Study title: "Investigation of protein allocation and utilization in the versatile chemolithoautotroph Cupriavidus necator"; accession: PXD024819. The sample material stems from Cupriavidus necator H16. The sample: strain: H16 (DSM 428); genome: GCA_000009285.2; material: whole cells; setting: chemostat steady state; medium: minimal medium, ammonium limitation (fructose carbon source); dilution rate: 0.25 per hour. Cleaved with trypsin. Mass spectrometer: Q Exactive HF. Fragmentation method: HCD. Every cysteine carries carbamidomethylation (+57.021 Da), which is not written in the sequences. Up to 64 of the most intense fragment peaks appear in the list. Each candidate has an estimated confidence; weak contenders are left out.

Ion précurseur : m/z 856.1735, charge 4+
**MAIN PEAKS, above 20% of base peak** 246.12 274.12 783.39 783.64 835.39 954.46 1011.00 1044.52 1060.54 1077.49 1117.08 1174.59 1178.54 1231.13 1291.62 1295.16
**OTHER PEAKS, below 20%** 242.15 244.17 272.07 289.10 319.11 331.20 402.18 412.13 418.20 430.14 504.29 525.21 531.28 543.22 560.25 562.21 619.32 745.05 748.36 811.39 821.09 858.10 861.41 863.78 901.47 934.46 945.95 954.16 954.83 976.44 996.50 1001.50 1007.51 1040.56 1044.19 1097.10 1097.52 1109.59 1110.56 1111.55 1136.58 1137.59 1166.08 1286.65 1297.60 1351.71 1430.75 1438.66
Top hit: SWQCGTLQLDLVLPERLDAEYVSEDNSRK 0.99
PTMs: only the fixed ones
Elemental formula: C147H233N41O51S
Precursor mass error: +0.8 ppm
Intensity explained: 67%
Backbone bonds with an ion: 18 of 28
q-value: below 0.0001
Protein's organism: Cupriavidus necator
Precursor neutral mass: 3420.665 Da
Annotated peaks:
954.46: y16^2
274.12: b2
246.12: a2
1011.00: y17^2
1174.59: y20^2
1231.13: y21^2
835.39: y7
1060.54: y18^2
1117.08: y19^2
1295.16: y22^2
783.39: y20^3
402.18: b3
319.11: internal CGT
242.15: internal LQ
1007.51: y26^3
934.46: y8
504.29: y4
1286.65: y22-NH3^2
1351.71: y23^2
954.16: y25^3
821.09: y21^3
1297.60: y11
748.36: y6
289.10: internal QC
1430.75: y25^2
901.47: y23^3
619.32: y5
863.78: y22^3
562.21: b4
418.20: y7^2
945.95: y16-NH3^2
1097.52: y9
1166.08: y20-NH3^2
745.05: y19^3